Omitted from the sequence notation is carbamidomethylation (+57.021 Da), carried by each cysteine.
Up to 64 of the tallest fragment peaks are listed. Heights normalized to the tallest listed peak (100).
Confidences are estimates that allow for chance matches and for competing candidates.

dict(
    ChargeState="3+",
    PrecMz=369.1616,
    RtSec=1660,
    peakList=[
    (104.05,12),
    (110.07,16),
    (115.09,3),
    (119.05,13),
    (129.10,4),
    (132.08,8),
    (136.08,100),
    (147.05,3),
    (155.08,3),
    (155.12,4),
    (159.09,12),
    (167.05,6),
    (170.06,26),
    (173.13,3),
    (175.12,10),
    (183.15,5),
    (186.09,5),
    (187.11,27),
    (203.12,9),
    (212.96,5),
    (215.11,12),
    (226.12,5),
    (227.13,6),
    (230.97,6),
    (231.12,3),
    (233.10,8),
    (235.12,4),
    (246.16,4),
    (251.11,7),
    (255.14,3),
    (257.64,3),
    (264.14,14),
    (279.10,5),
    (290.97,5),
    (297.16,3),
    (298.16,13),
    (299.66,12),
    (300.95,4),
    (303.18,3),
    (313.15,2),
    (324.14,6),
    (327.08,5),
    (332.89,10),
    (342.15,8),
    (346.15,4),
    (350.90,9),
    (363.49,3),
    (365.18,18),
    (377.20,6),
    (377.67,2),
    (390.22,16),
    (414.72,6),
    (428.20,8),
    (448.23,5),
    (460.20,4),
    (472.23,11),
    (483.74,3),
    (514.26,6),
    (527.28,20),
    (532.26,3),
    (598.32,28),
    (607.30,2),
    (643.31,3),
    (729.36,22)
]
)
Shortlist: {"WM(+15.99)EEHMAR": "highly likely"}
Formula: C46H68N14O14S2
Monoisotopic mass: 1104.4481 Da
Precursor error: +13.4 ppm
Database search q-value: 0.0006
Order not shown by the fragments: M2-E3
Peaks accounted for: Imm-M (104.05), Imm-H (110.07), Imm-W (159.09), y1 (175.12), y5+++ (215.11), y2 (246.16), y4++ (257.64), y5-H2O++ (313.15), parent-NH3+++ (363.49), y3 (377.20), y6-H2O++ (377.67), y7-CH4SO++ (428.20), y7++ (460.20), y4 (514.26), y5 (643.31)
Further peaks fit a co-eluting peptide: YDVMAHSQR, 3+, precursor 369.51. Ions: b2 (279.10), y2 (303.18), y3 (390.22), y4 (527.28), y5 (598.32), y6 (729.36)

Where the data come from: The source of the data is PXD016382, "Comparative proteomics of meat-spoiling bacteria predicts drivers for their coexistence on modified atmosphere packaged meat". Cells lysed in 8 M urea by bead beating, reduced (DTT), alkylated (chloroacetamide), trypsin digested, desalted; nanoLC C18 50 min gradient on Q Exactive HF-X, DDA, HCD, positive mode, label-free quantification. The sample was digested using trypsin. Fragmentation was carried out by HCD, with Q Exactive HF-X as the instrument.